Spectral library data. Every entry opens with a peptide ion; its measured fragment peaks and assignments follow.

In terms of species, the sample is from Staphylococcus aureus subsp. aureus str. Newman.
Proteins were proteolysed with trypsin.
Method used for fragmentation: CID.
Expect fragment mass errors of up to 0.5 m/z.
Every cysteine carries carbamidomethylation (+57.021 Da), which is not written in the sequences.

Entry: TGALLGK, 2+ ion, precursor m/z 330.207
102.14(0.02)
116.03(0.04)
123.15(0.02)
129.10(0.03) <y1-H2O>
131.10(0.09) <a2>
141.03(0.02) <b2-H2O>
143.12(0.02)
158.99(0.35) <b2>
180.18(0.02)
185.14(0.10)
186.12(0.05)
187.13(0.03)
198.14(0.02)
204.07(0.18) <y2>
212.10(0.03) <b3-H2O>
213.12(0.03)
230.04(0.27) <b3>
243.16(0.03)
251.18(0.04)
267.15(0.02)
268.37(0.03)
271.10(0.04)
272.12(0.03)
279.91(0.08)
280.59(0.03)
283.95(0.03)
292.47(0.04)
294.21(0.02)
295.18(0.03)
296.12(0.05)
297.35(0.03)
298.18(0.03)
299.27(0.03)
302.17(0.08)
307.58(0.06)
308.38(0.03)
312.10(0.16)
313.11(0.09)
315.15(0.09) <a4>
317.25(0.31) <y3>
318.37(0.03)
321.16(0.78) <parent-H2O^2>
323.49(0.05)
343.19(0.09) <b4>
368.76(0.04)
385.91(0.03)
389.26(0.03)
391.26(0.03)
401.41(0.02)
402.70(0.16)
408.35(0.02)
409.50(0.05)
411.25(0.02)
428.33(0.04)
429.40(0.02)
430.31(0.48) <y4>
438.20(0.31) <b5-H2O>
445.25(0.07)
446.28(0.06)
456.29(0.10) <b5>
489.36(0.02)
501.33(1.00) <y5>
558.36(0.62) <y6>
559.32(0.05) <y6 isotope>
Probability: 0.99

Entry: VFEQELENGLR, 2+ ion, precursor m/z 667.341
219.17(0.18) <a2>
247.16(0.21) <b2>
258.15(0.07)
345.33(0.22) <y3>
369.20(0.10)
376.12(0.12) <b3>
405.19(0.07)
436.35(0.16)
442.31(0.07) <y4-NH3>
459.30(0.61) <y4>
470.64(0.10)
482.26(0.12)
504.36(0.15) <b4>
505.44(0.10)
535.53(0.20)
544.30(0.37) <y9^2>
549.39(0.12)
571.33(0.10) <y5-NH3>
588.35(1.00) <y5>
596.55(0.09)
600.45(0.10)
609.40(0.15)
615.13(0.13)
616.18(0.10)
617.72(0.35) <y10^2>
633.38(0.37) <b5>
640.83(0.09)
644.72(0.13)
647.37(0.08)
649.19(0.20)
650.15(0.47)
652.77(0.09)
655.22(0.34)
658.17(0.47) <parent-H2O^2>
659.00(0.09)
683.54(0.11)
684.45(0.11) <y6-NH3>
701.45(1.00) <y6>
728.43(0.08) <b6-H2O>
729.40(0.08)
746.50(0.34) <b6>
763.60(0.07)
812.51(0.09) <y7-H2O>
813.53(0.08)
830.54(0.80) <y7>
841.60(0.12)
850.63(0.09)
862.50(0.14)
875.53(0.33) <b7>
879.29(0.32)
880.34(0.09)
891.74(0.15)
900.17(0.10)
940.45(0.10)
941.53(0.18) <y8-NH3>
952.80(0.09)
958.56(0.67) <y8>
989.58(0.14) <b8>
1046.63(0.12) <b9>
1069.81(0.11)
1070.67(0.13)
1087.64(0.76) <y9>
1142.62(0.07) <b10-NH3>
1159.65(0.19) <b10>
Probability: 0.99

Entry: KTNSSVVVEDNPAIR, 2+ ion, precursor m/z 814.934
396.03(0.03)
439.29(0.03) <y4-NH3>
456.29(0.12) <y4>
552.34(0.05) <y5-H2O>
553.39(0.08) <y5-NH3>
554.38(0.03) <y5-NH3 isotope>
570.36(0.87) <y5>
571.37(0.17) <y5 isotope>
581.58(0.04)
599.46(0.05) <b6-H2O>
617.40(0.13) <b6>
680.55(0.03)
681.54(0.03)
685.44(0.22) <y6>
686.53(0.04) <y6 isotope>
698.47(0.06) <b7-H2O>
699.44(0.04)
716.41(0.17) <b7>
717.47(0.06) <b7 isotope>
724.47(0.05)
733.33(0.03)
750.54(0.12)
751.49(1.00)
752.27(0.04)
753.12(0.03)
761.90(0.05)
762.55(0.05)
769.52(0.04)
779.55(0.05)
780.48(0.03)
783.88(0.05)
784.65(0.04)
786.51(0.03)
787.69(0.04)
788.66(0.04)
792.70(0.04)
796.66(0.24)
797.53(0.26) <b8-H2O>
798.43(0.08)
805.89(0.19) <parent-H2O^2>
806.58(0.08)
913.58(0.56) <y8>
914.53(0.15) <y8 isotope>
944.53(0.07) <b9>
1012.60(0.66) <y9>
1013.63(0.23) <y9 isotope>
1041.62(0.05) <b10-H2O>
1042.62(0.05) <b10-NH3>
1059.61(0.36) <b10>
1060.63(0.09) <b10 isotope>
1111.71(0.26) <y10>
1112.69(0.09) <y10 isotope>
1173.65(0.04) <b11>
1198.76(0.13) <y11>
1199.87(0.08) <y11 isotope>
1285.80(0.10) <y12>
1286.81(0.03) <y12 isotope>
1334.87(0.04)
1399.86(0.11) <y13>
1400.89(0.06) <y13 isotope>
1454.90(0.05) <b14>
1482.74(0.03) <y14-H2O>
1500.88(0.10) <y14>
1501.92(0.06) <y14 isotope>
Probability: 0.99